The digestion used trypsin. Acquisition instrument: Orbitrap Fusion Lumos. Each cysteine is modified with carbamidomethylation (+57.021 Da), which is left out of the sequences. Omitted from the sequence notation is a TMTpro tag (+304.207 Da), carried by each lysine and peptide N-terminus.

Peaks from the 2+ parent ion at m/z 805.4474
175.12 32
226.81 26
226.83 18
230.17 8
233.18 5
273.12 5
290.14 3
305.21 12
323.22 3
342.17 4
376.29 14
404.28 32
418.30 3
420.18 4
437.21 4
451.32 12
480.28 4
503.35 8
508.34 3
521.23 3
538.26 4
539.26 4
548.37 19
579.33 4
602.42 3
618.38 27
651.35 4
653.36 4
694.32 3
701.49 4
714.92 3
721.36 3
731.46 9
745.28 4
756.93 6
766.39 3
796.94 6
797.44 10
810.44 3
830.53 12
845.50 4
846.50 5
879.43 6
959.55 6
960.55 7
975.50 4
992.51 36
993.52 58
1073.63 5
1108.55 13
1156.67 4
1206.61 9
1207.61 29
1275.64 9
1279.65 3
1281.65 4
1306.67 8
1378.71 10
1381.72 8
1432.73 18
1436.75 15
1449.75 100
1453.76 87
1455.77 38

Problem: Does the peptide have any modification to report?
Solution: No reportable modification.

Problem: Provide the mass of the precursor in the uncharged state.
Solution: In daltons, 1608.880, from (m/z − 1.00728) × 2.

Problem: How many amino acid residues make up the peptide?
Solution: A total of 11 residues.

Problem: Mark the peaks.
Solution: y1+ +R at 175.12; y2+ +D at 290.14; y3+ +F at 437.21; y4+ +T at 538.26; y5+ +L at 651.35; y7+ +NN at 879.43; y8+ +L at 992.51; y10+ +VD at 1206.61; b1+ +V at 404.28; b2+ +V at 503.35; b3+ +D at 618.38; b4+ +L at 731.46; b5+ +N at 845.50; b6+ +N at 959.55; y2-NH3+ at 273.12; y3-NH3+ at 420.18; y4-NH3+ at 521.23; a1+ at 376.29; internal LNN at 342.17; whole tag at 305.21; b6+ isotope at 960.55

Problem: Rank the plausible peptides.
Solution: VVDLNNLTFDR
Probability: 0.99

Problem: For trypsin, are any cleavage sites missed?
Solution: Missed sites: 0.

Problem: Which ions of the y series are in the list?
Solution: y1, y2, y3, y4, y5, y7, y8 and y10.

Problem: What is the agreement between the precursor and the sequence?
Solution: Error +0.4 ppm vs. calculated m/z 805.4471.

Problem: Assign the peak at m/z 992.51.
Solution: The ion observed at m/z 992.51 is y8+. It represents the last 8 residues (LNNLTFDR), charge 1+.